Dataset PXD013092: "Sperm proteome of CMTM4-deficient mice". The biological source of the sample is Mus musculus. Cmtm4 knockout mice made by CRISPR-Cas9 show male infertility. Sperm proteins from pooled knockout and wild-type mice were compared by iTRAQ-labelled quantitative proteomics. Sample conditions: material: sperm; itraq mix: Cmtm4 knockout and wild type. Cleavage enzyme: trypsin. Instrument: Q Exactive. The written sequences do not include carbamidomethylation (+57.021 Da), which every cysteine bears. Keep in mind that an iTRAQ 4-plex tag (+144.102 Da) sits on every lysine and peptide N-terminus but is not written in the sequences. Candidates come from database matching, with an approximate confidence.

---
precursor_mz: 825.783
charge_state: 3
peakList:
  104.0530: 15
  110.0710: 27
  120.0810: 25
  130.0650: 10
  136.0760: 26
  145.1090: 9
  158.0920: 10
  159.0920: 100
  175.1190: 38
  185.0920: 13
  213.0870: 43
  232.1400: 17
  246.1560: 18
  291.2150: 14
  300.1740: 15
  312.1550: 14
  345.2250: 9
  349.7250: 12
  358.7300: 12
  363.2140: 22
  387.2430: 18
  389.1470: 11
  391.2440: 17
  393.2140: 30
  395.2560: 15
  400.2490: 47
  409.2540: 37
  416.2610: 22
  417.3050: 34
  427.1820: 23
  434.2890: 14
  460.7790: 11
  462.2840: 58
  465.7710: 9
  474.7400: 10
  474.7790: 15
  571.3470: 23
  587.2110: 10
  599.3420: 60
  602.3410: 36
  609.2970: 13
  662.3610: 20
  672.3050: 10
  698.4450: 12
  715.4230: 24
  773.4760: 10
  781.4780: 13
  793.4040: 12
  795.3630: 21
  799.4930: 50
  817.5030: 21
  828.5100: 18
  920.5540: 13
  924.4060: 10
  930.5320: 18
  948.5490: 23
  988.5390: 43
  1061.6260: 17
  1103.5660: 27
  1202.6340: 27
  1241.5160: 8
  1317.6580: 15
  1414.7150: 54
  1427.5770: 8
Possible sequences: {"KPTTTMIPDVDCLLWAIGR": "high"}
Monoisotopic mass: 2474.3269 Da | Matched intensity: 62% | Bonds covered: 16 of 18 | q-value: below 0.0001 | Measured neutral mass: 2474.327 Da | Order not shown by the fragments: P2-T4
Ion assignments: imm(M) 104.0530; cleaved tag 145.1090; y1-NH3 158.0920; imm(W) 159.0920; y1 175.1190; internal PD-CO 185.0920; internal PD 213.0870; y2 232.1400; internal PDV 312.1550; y3 345.2250; b4-H2O++ 349.7250; b4++ 358.7300; internal DCL 389.1470; b5-H2O++ 400.2490; b5++ 409.2540; y4 416.2610; b1 417.3050; internal PDVD 427.1820; b6-H2O++ 465.7710; b6++ 474.7790; internal PDVDC 587.2110; y5 602.3410; b4-H2O 698.4450; y6 715.4230; b5-H2O 799.4930; b5 817.5030; y7 828.5100; b6-H2O 930.5320; b6 948.5490; y8 988.5390; b7 1061.6260; y9 1103.5660; y10 1202.6340; y11 1317.6580; y12 1414.7150